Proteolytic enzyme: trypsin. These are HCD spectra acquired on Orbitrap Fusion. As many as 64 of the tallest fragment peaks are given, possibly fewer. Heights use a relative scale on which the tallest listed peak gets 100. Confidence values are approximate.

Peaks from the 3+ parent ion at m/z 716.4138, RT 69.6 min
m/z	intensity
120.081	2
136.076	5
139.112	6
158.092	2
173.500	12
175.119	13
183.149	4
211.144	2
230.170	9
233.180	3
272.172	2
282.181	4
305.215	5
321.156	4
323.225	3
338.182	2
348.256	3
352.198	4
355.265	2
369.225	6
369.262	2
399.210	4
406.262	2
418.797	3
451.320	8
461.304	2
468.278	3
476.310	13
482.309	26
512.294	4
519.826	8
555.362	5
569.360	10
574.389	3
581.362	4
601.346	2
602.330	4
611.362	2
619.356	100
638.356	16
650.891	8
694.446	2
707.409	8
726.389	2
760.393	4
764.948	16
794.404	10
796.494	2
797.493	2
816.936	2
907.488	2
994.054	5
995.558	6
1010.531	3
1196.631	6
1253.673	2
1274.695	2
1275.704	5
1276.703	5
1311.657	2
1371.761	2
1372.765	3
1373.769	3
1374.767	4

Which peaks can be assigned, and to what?
y1 +R 175.119, y2 +Y 338.182, y5 +PLA 619.356, y8 +YLD 1010.531, y10 +SV 1196.631, y11 +D 1311.657, b1²⁺ +[+304.2071]-K[+304.2071] 369.262, b2²⁺ +V 418.797, b3²⁺ +D 476.310, b4²⁺ +S 519.826, b5²⁺ +V 569.360, b6²⁺ +Y 650.891, b8²⁺ +LD 764.948, y1-NH3 158.092, y2-NH3 321.156, y5-NH3 602.330, int PL-CO 183.149, int PL 211.144, int PLA 282.181, immonium Y 136.076, whole tag 305.215

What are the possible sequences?
#1 [+304.2071]-K[+304.2071]VDSVYLDPLAYR [99%]

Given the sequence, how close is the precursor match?
The error is -4.1 ppm, given a calculated m/z of 716.4167.